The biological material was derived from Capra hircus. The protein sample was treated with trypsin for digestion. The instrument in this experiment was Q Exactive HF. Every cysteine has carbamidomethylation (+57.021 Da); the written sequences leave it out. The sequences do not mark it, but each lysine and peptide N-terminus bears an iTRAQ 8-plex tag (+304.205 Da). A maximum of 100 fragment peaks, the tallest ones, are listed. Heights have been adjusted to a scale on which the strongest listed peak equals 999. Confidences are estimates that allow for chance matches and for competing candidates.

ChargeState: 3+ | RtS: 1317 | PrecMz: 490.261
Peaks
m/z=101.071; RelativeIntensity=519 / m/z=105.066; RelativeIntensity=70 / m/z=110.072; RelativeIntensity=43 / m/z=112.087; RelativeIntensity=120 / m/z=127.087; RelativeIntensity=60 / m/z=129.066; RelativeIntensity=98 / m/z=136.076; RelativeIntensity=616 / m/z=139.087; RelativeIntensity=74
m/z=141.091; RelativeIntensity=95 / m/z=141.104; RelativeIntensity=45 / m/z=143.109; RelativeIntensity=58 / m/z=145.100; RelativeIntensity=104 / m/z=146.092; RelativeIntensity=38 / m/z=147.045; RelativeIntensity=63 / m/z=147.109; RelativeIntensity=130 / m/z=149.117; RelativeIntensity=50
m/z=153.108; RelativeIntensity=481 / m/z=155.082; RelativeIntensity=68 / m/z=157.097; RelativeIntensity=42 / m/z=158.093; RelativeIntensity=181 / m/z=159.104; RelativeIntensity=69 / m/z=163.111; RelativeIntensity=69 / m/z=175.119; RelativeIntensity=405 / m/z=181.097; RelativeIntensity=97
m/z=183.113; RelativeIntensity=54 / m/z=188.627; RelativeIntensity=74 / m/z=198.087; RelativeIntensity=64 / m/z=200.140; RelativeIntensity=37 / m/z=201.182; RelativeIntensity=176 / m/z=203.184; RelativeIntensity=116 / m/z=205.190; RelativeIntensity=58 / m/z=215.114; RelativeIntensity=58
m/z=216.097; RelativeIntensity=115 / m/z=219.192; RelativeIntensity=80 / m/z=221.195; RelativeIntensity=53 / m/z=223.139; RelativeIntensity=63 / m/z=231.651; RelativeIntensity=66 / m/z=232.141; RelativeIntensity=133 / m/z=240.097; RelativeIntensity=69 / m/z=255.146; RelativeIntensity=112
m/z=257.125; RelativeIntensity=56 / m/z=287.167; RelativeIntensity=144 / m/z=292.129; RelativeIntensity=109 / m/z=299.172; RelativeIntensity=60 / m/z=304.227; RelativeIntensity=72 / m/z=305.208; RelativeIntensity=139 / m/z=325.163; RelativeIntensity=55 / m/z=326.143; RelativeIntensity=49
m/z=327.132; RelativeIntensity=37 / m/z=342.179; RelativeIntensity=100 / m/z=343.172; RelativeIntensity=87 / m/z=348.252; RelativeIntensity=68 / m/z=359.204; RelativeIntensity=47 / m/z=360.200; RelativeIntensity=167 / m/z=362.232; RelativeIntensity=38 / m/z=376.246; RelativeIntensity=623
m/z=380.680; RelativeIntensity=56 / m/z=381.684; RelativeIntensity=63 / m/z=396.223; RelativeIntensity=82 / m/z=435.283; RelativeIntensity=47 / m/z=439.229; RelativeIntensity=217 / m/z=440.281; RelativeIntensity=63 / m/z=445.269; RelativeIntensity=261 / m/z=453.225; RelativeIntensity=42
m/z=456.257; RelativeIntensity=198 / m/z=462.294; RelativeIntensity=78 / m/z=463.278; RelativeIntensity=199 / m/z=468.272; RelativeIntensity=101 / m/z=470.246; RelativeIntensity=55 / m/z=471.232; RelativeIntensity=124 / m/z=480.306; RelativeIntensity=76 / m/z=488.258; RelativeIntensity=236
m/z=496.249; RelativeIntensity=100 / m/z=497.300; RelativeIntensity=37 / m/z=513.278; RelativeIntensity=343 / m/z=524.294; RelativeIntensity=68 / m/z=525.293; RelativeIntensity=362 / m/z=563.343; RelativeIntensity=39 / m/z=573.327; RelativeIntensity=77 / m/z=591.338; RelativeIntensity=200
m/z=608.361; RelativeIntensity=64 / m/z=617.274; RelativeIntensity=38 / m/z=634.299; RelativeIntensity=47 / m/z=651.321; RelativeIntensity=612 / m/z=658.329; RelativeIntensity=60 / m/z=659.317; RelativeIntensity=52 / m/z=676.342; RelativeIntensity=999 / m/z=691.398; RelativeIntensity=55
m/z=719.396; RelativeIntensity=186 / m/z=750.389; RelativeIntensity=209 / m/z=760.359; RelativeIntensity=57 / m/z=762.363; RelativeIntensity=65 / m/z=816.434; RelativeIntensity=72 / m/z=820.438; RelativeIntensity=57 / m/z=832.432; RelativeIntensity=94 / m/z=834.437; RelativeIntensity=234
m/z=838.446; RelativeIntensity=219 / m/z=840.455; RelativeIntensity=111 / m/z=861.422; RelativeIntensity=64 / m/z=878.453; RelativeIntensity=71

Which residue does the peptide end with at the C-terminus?
Arginine, symbol R.

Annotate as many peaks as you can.
101.071 → immonium Q
112.087 → immonium R-NH3
136.076 → immonium Y
158.093 → y1-NH3
175.119 → y1
215.114 → y2-NH3
232.141 → y2
343.172 → y3-NH3
348.252 → a1
360.200 → y3
376.246 → b1
435.283 → a2
445.269 → b2-H2O
463.278 → b2
470.246 → y4-H2O
471.232 → y4-NH3
488.258 → y4
563.343 → a3
573.327 → b3-H2O
591.338 → b3
634.299 → y5-NH3
651.321 → y5
719.396 → b4
750.389 → y6
861.422 → y7-NH3
878.453 → y7

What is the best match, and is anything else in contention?
ASQQVYQQGR, 99%

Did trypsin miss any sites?
Zero missed sites.

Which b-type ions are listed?
b1, b2, b3 and b4.